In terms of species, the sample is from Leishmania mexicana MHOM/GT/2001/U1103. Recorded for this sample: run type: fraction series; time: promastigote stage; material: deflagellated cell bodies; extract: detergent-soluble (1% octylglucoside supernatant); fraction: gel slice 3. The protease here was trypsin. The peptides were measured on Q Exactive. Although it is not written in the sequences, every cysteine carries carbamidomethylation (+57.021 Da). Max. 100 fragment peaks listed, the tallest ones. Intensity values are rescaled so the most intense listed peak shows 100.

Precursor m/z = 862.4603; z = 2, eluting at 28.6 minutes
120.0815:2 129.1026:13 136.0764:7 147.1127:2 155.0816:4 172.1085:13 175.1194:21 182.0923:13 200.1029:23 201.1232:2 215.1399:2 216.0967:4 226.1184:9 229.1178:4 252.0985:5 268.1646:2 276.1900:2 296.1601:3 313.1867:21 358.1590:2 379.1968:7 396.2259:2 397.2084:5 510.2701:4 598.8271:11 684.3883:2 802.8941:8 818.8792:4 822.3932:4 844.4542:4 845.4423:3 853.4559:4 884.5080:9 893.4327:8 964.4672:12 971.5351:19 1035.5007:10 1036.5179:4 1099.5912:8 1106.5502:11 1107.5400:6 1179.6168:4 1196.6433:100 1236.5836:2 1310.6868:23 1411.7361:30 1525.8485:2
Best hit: QAITNPQSTFYAVKR - confident, 99%
Mods: none; Elemental formula: C77H122N22O23; Calculated mass: 1722.9053 Da; Precursor mass error: +0.4 ppm; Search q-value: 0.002; Order not fixed by the main ion series: Q1-A2, T9-K14
Identified fragments: imm. F 120.0815 | imm. Y 136.0764 | a2 172.1085 | y1 175.1194 | b2-H2O 182.0923 | b2 200.1029 | internal-IT 215.1399 | internal-TN 216.0967 | internal-PQ 226.1184 | b3-NH3 296.1601 | b3 313.1867 | b4-H2O 396.2259 | b4-NH3 397.2084 | b5-H2O 510.2701 | y10++ 598.8271 | precursor-H2O++ 853.4559 | y7 884.5080 | y8 971.5351 | y9 1099.5912 | y10-NH3 1179.6168 | y10 1196.6433 | y11 1310.6868 | y12 1411.7361